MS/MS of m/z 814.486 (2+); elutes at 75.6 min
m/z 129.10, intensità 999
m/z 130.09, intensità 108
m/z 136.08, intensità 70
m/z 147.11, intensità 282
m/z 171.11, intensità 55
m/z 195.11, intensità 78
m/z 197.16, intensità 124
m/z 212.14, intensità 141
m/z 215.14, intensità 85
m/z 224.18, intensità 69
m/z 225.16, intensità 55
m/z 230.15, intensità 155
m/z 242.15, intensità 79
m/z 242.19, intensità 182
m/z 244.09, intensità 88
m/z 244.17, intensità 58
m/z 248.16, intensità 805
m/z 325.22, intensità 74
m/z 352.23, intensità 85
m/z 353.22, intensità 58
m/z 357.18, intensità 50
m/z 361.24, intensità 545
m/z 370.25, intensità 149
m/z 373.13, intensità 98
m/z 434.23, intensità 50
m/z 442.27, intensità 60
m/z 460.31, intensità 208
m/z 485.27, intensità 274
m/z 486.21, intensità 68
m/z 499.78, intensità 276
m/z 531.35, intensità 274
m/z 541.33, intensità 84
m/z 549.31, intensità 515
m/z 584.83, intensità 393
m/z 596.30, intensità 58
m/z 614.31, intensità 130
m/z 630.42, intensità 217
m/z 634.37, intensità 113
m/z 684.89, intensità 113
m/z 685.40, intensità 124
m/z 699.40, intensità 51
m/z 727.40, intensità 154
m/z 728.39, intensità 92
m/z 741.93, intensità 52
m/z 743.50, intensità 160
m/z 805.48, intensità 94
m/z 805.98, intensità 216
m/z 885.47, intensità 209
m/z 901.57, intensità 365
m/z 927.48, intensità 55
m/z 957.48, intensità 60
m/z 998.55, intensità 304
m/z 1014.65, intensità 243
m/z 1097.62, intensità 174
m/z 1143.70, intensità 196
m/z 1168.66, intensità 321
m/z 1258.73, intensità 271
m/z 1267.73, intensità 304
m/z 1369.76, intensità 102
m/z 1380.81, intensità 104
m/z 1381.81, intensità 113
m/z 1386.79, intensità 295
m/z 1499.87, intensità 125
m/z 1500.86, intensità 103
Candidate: KIQDELSAIVAVITK (confidence 0.99)
Bond coverage: 13 of 14
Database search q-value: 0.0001
Protein match: N-acetylneuraminate lyase (PSYICH_LOCUS7811, A0A9P0CSU4)
Precursor neutral mass: 1626.957 Da
Peaks accounted for: 129.10 (y1-H2O), 248.16 (y2), 361.24 (y3), 549.31 (b10^2), 584.83 (b11^2), 901.57 (y9), 1168.66 (b11), 998.55 (b9), 1267.73 (b12), 1386.79 (y13), 147.11 (y1), 499.78 (b9^2), 485.27 (b4), 531.35 (y5), 1258.73 (y12), 1014.65 (y10), 630.42 (y6), 805.98 (precursor-NH3^2), 885.47 (b8), 460.31 (y4), 1143.70 (y11), 242.19 (b2), 1097.62 (b10), 743.50 (y7), 230.15 (y2-H2O), 727.40 (b6), 370.25 (b3), 614.31 (b5), 1499.87 (y14), 685.40 (y13-H2O^2+i), 1381.81 (b13+i), 634.37 (b12^2), 684.89 (y13-H2O^2), 130.09 (y1-NH3), 1380.81 (b13), 1369.76 (y13-NH3), 373.13 (internal QDE), 805.48 (precursor-H2O^2), 244.09 (internal QD), 352.23 (b3-H2O), 215.14 (internal IT), 242.15 (internal IQ), 224.18 (b2-H2O), 353.22 (b3-NH3), 596.30 (b5-H2O), 225.16 (b2-NH3), 171.11 (internal VA), 741.93 (y14-NH3^2), 699.40 (a6), 434.23 (b8-H2O^2), 357.18 (internal IQD)

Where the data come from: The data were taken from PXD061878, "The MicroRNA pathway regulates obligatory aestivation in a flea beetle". Organism(s): Psylliodes chrysocephalus. Conditions of this sample: material: whole body, adult females (pool of 4). For digestion, trypsin was used. For these measurements the instrument was Q Exactive and fragmentation was done by HCD.